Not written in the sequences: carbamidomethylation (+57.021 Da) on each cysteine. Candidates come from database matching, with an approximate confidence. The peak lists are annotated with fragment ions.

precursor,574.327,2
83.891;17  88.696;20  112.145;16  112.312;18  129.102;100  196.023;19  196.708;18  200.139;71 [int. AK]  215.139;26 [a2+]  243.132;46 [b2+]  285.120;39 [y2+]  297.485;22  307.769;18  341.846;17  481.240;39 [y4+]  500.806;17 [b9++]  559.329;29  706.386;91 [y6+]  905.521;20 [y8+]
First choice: LEAKPKPVHE
Certainty: confident
PTMs: none
Elemental formula: C52H86N14O15
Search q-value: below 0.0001
Source protein: Riboflavin biosynthesis protein RibD (BATR1942_09520, A0ABN3ZES1)
Location: 354-363
Measured neutral mass: 1146.639 Da
Residues the ladder does not order: L1-E2, A3-K4, P5-K6, P7-V8

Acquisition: This one is from Bacillus atrophaeus ATCC 9372. Conditions of this sample: strain: ATCC 9372; material: spores; extract: SDS-PAGE single band, trypsin digest. Enzymatic digestion was performed using trypsin. Source instrument: Q Exactive HF.